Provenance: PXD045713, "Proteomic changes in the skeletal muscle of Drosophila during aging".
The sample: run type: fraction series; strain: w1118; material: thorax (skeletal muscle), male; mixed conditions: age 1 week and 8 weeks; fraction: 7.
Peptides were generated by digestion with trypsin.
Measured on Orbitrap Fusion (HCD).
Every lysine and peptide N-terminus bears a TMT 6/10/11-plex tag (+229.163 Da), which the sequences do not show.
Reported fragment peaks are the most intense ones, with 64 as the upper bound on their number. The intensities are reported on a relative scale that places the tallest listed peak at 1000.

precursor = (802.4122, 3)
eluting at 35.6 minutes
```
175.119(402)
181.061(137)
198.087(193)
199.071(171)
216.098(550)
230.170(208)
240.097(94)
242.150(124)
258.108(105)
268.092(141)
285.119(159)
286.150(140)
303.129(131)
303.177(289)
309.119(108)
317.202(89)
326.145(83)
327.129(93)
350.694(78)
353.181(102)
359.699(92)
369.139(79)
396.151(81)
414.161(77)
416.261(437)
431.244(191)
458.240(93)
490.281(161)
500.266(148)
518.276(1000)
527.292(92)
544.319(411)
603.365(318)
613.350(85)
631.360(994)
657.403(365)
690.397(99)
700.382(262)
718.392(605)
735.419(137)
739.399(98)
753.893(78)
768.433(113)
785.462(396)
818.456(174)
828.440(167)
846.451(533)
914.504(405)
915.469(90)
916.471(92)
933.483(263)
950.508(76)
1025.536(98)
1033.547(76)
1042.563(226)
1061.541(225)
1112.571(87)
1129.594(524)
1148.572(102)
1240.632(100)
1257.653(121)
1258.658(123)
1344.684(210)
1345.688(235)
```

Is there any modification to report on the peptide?
The answer is no.

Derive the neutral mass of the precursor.
The m/z less the proton mass (1.00728), all multiplied by 3, is 2404.215 Da.

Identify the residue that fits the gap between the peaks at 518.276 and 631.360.
For a gap of 113.084, the match is leucine or isoleucine (L/I), with residue mass 113.084.

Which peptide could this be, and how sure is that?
{"SNSLSQSQSQSQEQLQLQR": "very strong, 99%"}

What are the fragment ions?
175.119 = y1, 198.087 = int(SQ-H2O), 216.098 = int(SQ), 230.170 = tag ion, 240.097 = int(QE-H2O), 242.150 = int(QL), 258.108 = int(QE), 285.119 = int(SQS-H2O), 286.150 = y2-NH3, 303.129 = int(SQS), 303.177 = y2, 317.202 = b1, 416.261 = y3, 431.244 = b2, 490.281 = a3, 500.266 = b3-H2O, 518.276 = b3, 527.292 = y4-NH3, 544.319 = y4, 603.365 = a4, 613.350 = b4-H2O, 631.360 = b4, 657.403 = y5, 690.397 = a5, 700.382 = b5-H2O, 718.392 = b5, 768.433 = y6-NH3, 785.462 = y6, 818.456 = a6, 828.440 = b6-H2O, 846.451 = b6, 914.504 = y7, 915.469 = b7-H2O, 916.471 = b7-H2O M+1, 933.483 = b7, 1025.536 = y8-NH3, 1033.547 = a8, 1042.563 = y8, 1061.541 = b8, 1112.571 = y9-NH3, 1129.594 = y9, 1148.572 = b9, 1240.632 = y10-NH3, 1257.653 = y10, 1258.658 = y10 M+1, 1344.684 = y11, 1345.688 = y11 M+1

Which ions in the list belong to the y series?
y1, y2, y3, y4, y5, y6, y7, y8, y9, y10 and y11.